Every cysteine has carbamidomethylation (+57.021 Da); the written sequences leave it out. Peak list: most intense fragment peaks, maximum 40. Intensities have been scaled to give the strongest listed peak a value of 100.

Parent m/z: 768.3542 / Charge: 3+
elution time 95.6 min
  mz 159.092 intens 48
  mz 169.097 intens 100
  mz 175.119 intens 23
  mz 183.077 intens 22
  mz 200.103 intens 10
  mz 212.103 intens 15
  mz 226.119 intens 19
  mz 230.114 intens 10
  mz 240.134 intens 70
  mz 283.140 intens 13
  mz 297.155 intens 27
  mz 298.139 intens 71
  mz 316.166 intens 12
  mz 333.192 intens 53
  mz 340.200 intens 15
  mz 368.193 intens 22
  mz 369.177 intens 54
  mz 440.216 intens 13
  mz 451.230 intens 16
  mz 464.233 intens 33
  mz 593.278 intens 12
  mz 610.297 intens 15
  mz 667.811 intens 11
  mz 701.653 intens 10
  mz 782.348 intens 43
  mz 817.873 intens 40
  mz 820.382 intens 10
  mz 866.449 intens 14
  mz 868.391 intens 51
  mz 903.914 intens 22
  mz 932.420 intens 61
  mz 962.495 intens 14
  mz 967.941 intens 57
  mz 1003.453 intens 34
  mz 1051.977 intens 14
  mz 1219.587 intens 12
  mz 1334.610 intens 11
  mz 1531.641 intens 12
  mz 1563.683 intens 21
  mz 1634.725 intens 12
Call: (ac)-SAPAAGATAGGDDAADRNVEMWK (confidence 0.99)
PTMs: acetylation on the N-terminus | Molecular formula: C95H147N29O36S | Calculated monoisotopic mass: 2302.0284 Da | Mass error: +5.4 ppm | Explained intensity: 89% | Cleavages seen: 14 of 22 | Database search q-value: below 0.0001 | Protein match: Eukaryotic peptide chain release factor subunit 1 (erfa-1, O16520) | Location: 2-24 | Organism: Caenorhabditis elegans | Neutral mass: 2302.041 Da
Fragment matches:
169.097  AP internal
298.139  b3
240.134  APA internal
932.420  y18^2+
967.941  y19^2+
369.177  b4
333.192  y2
868.391  y16^2+
159.092  imm(W)
782.348  y14^2+
817.873  y15^2+
1003.453  y20^2+
464.233  y3
297.155  PAAG internal
903.914  y17^2+
183.077  b2-H2O
368.193  PAAGA internal
1563.683  y14
610.297  y10^2+
212.103  GAT-H2O internal
962.495  y7
1051.977  y21^2+
440.216  b5
593.278  y4
316.166  y2-NH3
1634.725  y15
1219.587  y10
1334.610  y11
667.811  y11^2+
701.653  y21^3+
200.103  AAG internal
230.114  GAT internal

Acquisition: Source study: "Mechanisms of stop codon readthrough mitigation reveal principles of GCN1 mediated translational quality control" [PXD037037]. The study covers Caenorhabditis elegans and Homo sapiens. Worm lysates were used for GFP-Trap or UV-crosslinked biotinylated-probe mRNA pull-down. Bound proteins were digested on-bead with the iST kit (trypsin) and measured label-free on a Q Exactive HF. enzyme=trypsin. The instrument in this experiment was Q Exactive HF; ions were fragmented by HCD.